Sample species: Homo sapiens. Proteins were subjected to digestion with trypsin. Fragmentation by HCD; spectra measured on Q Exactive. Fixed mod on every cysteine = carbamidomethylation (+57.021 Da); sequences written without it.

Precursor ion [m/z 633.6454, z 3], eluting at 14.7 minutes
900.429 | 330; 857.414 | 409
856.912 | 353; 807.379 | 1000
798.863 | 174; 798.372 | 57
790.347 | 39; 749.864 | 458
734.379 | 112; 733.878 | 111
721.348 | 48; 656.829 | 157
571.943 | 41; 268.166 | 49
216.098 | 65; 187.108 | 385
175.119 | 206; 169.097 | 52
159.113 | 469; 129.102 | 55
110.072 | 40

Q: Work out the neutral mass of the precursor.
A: Using (m/z − 1.00728) × 3, the mass is 1897.914 Da.

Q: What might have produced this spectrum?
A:
  VSVN[Deamidated]GETVHREEEKER, probability 99%

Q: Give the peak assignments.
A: 110.072 -> immonium H, 159.113 -> a2, 169.097 -> b2-H2O, 175.119 -> y1, 187.108 -> b2, 268.166 -> b3-H2O, 656.829 -> y10 2+, 721.348 -> y11 2+, 749.864 -> y12 2+, 798.863 -> y13-NH3 2+, 807.379 -> y13 2+, 856.912 -> y14 2+, 857.414 -> y14 2+ 13C, 900.429 -> y15 2+

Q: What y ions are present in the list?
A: y1, y10, y11, y12, y13, y14 and y15.

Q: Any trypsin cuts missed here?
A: The number of missed sites is 2: after R10 and K14.